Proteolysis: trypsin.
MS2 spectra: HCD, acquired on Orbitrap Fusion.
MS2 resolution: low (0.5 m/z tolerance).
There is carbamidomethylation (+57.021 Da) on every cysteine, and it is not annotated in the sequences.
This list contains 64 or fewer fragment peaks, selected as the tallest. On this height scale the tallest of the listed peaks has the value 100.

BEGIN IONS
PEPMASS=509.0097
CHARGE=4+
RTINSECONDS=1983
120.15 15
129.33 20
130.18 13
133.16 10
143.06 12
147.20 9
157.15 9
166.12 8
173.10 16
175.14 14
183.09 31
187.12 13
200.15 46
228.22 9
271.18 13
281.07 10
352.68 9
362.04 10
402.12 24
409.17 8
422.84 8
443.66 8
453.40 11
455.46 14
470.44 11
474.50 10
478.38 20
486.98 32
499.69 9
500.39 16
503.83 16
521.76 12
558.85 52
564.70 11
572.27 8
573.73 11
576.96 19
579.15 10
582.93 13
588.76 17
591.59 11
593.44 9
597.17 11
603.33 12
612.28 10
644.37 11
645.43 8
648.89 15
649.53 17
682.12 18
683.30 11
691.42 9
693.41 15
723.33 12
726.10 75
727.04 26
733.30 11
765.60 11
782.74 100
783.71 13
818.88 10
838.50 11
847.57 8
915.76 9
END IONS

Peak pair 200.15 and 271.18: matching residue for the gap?
Delta = 71.03; match: alanine (A) (residue mass 71.04).

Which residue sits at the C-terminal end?
Arginine, written R.

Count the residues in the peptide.
Its length is 19 residues.

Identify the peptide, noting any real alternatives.
AQAAQISGDRDAAEQAFKR
Confidence: near certain, 99%

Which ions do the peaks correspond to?
imm F 120.15 | y1-H2O+ 157.15 | y1+ 175.14 | b2-NH3+ 183.09 | b2+ 200.15 | b3+ 271.18 | b5+ 470.44 | b10++ 499.69 | y15-H2O+++ 558.85 | y5+ 649.53 | y13++ 726.10 | y14++ 782.74